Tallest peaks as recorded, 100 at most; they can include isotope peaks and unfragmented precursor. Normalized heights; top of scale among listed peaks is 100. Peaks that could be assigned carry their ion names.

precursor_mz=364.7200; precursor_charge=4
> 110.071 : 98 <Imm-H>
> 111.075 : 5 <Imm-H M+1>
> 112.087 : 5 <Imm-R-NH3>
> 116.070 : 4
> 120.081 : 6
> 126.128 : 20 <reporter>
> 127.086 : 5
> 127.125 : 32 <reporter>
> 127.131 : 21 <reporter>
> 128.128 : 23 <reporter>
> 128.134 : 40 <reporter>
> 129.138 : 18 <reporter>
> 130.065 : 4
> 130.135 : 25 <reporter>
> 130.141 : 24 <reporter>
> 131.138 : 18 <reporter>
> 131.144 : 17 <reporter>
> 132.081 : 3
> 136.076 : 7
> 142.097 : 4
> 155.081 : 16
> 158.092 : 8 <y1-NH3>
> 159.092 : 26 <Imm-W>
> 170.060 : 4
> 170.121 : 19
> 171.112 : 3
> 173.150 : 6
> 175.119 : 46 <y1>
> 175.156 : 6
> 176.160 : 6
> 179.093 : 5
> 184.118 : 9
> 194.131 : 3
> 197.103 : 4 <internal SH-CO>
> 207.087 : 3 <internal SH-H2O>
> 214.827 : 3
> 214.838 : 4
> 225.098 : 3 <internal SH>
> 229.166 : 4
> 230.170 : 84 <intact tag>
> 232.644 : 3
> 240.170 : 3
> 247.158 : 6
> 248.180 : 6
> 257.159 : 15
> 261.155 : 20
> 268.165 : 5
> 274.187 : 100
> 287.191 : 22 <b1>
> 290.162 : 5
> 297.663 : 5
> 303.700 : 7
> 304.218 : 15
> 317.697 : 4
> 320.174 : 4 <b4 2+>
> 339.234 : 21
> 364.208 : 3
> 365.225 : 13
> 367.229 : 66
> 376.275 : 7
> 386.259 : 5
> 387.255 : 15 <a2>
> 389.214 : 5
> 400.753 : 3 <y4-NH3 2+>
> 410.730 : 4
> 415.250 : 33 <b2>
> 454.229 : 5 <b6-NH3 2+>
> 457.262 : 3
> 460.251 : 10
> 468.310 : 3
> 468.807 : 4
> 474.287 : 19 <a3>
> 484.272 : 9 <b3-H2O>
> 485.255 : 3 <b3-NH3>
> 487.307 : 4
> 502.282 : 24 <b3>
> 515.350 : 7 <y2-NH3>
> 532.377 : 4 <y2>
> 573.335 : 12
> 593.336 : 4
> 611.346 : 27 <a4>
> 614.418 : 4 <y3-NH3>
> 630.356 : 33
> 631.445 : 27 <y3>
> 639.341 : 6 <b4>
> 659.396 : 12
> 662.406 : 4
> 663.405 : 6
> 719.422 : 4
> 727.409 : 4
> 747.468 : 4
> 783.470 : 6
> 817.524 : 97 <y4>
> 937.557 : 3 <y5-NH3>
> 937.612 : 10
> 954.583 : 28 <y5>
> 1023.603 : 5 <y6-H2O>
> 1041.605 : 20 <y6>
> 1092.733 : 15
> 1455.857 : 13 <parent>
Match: [TMT6plex]-GQSHWVK[TMT6plex]R
Probability: 99%
Next best: nothing close
Formula: C60[13C]8H108N18[15N]2O15
Calculated monoisotopic mass: 1454.8512 Da
Error: -0.2 ppm
Protein: Nucleoporin SEH1 (SEH1L, Q96EE3)
Residues: 99-106
Organism: Homo sapiens
Residues whose order the peaks leave open: none

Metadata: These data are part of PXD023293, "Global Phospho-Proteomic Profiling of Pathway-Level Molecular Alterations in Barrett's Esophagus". Derived from Homo sapiens. Experimental condition: material: esophageal biopsy; multiplexed: Barrett's esophagus, paired adjacent normal and non-Barrett's control biopsies. Protease used: trypsin. Note that the instrument was Q Exactive HF-X. Peaks come from MaxQuant's processed lists, in which most multiply charged fragments are given as 1+.